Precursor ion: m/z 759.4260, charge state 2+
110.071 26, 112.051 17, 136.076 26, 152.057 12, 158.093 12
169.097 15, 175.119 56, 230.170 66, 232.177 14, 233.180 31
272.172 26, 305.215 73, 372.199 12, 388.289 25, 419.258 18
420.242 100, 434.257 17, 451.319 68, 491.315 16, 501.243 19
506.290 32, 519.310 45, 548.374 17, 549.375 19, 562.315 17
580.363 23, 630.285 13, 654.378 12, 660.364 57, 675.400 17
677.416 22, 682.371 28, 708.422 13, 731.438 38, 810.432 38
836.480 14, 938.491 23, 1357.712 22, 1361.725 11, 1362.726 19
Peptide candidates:
  (tmtpro)-DVYQQEK(tmtpro) - 99%
PTMs: a TMTpro tag on the N-terminus and a TMTpro tag on K7
Calculated mass: 1516.8383 Da
Share of listed intensity explained: 42%
Backbone bonds with an ion: 6 of 6
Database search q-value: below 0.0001
Species: Homo sapiens
Identified fragments: y1+ = 451.319, y2+ = 580.363, y3+ = 708.422, y4+ = 836.480, b1+ = 420.242, b2+ = 519.310, b3+ = 682.371, b4+ = 810.432, b5+ = 938.491, a2+ = 491.315, a3+ = 654.378, imm. Y = 136.076, cleaved tag = 305.215

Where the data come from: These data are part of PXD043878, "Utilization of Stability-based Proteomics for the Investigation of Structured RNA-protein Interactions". Source organism: Homo sapiens. Experimental condition: strain: LNCaP; material: nuclear lysate. The protein sample was treated with trypsin for digestion. Instrument = Orbitrap Exploris 480; fragmentation = HCD.